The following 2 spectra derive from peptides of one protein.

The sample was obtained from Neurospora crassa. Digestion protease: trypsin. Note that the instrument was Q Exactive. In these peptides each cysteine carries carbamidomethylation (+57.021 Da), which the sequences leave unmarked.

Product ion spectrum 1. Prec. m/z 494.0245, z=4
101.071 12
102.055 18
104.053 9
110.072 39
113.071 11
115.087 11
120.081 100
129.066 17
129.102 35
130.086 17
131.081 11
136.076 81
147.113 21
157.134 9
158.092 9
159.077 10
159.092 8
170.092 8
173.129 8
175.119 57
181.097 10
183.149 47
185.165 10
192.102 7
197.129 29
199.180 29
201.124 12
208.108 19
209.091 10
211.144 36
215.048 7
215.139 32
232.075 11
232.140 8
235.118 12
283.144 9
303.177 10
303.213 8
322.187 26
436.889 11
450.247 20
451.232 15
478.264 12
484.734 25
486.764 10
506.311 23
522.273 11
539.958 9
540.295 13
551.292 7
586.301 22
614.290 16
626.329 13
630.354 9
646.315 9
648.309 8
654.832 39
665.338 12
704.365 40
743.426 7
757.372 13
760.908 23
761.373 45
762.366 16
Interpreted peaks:
| m/z | ion |
|---|---|
| 175.119 | y1+ +R |
| 506.311 | y4+ +LFA |
| 522.273 | y8++ |
| 586.301 | y9++ +Q |
| 654.832 | y10++ +H |
| 436.889 | y10+++ |
| 704.365 | y11++ +V |
| 760.908 | y12++ +L |
| 539.958 | y13+++ +P |
| 158.092 | y1-NH3+ |
| 646.315 | y10-NH3++ |
| 102.055 | a1+ |
| 215.139 | a2+ |
| 101.071 | imm Q |
| 110.072 | imm H |
| 120.081 | imm F |
| 540.295 | y13+++ iso1 |
What it could be:
#1 EILPLVHQHREDLFAR, probability 99%

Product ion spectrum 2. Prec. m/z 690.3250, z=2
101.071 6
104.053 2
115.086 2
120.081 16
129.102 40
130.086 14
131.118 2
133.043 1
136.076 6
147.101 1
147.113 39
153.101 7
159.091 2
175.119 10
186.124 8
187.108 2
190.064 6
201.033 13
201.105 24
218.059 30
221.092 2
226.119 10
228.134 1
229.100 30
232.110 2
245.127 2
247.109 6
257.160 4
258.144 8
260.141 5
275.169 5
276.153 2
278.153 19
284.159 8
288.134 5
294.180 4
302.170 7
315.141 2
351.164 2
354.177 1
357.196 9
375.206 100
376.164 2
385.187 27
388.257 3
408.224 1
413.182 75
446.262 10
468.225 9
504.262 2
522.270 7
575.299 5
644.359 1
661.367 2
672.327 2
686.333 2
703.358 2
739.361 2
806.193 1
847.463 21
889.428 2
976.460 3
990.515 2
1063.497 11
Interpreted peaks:
| m/z | ion |
|---|---|
| 147.113 | y1+ +K |
| 276.153 | y2+ +E |
| 446.262 | y4+ +GL |
| 575.299 | y5+ +E |
| 703.358 | y6+ +Q |
| 889.428 | y7+ +W |
| 976.460 | y8+ +S |
| 1063.497 | y9+ +S |
| 218.059 | b2+ +GC |
| 129.102 | y1-H2O+ |
| 130.086 | y1-NH3+ |
| 258.144 | y2-H2O+ |
| 686.333 | y6-NH3+ |
| 190.064 | a2+ |
| 101.071 | imm Q |
| 133.043 | imm C(cam) |
| 159.091 | imm W |
What it could be:
#1 GCVSSWQEGLEK, probability 90%

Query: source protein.
Acetyl-CoA carboxylase (NCU08535, Q7SBL5).